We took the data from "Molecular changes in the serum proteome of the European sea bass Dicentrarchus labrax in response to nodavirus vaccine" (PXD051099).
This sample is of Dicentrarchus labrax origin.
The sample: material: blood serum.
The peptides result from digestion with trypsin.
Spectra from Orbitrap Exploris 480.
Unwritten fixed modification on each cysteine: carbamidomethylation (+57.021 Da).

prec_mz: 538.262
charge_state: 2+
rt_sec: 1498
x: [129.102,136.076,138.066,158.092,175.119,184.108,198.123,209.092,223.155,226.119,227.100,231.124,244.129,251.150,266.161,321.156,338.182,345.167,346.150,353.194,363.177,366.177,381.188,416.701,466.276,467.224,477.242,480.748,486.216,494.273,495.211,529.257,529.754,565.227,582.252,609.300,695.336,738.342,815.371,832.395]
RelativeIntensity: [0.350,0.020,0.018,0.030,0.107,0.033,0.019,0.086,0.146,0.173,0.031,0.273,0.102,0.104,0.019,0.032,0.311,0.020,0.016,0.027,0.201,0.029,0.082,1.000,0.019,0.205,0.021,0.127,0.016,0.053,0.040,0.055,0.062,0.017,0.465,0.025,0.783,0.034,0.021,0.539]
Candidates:
  DKHIDEYR, 99%
Modified residues: none
Chemical formula: C46H70N14O16
Bond coverage: 7 of 7
Measured neutral mass: 1074.509 Da
Peptide ends: one end was not made by the enzyme
Peak identities: imm(Y) (136.08); y1-NH3 (158.09); y1 (175.12); internal-HI-CO (223.16); b2-H2O (226.12); b2-NH3 (227.10); b2 (244.13); internal-HI (251.15); internal-KH (266.16); y2-NH3 (321.16); y2 (338.18); a3 (353.19); b3-H2O (363.18); internal-HID (366.18); b3 (381.19); y6^2+ (416.70); a4 (466.28); y3 (467.22); b4-NH3 (477.24); y7^2+ (480.75); b4 (494.27); prec-H2O^2+ (529.26); prec-NH3^2+ (529.75); y4-NH3 (565.23); y4 (582.25); b5 (609.30); y5 (695.34); b6 (738.34); y6-NH3 (815.37); y6 (832.40)